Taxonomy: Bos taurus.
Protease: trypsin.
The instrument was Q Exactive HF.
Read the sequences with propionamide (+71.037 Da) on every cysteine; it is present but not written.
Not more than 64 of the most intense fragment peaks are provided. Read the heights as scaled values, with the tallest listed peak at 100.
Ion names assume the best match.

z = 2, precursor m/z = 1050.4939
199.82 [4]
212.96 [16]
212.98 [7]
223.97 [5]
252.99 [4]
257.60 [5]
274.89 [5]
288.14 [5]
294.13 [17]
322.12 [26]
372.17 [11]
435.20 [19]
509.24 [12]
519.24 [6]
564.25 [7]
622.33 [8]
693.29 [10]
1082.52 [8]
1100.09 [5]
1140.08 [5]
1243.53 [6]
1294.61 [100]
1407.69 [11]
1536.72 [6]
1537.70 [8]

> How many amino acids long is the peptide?
Peptide length = 17 residues.

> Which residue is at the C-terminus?
R = arginine.

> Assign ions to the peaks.
y4 (509.24), y5 (622.33), y9 (1082.52), y11 (1294.61), y12 (1407.69), y13 (1536.72), b2 (322.12), b3 (435.20), b4 (564.25), b5 (693.29), a2 (294.13), IEE internal (372.17), FIEE internal (519.24)

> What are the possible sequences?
{"CFIEEIPDETMVIGNYR": 0.99}

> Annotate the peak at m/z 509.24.
Peak m/z 509.24 -> y4: the last 4 residues (GNYR), charge 1+.

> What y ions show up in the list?
y4, y5, y9, y11, y12 and y13.

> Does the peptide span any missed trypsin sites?
Count: 0.

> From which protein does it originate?
Transmembrane emp24 domain-containing protein 9 (TMED9, Q3T133), residues 49 to 65; the same sequence is also encoded elsewhere (other genes: 1).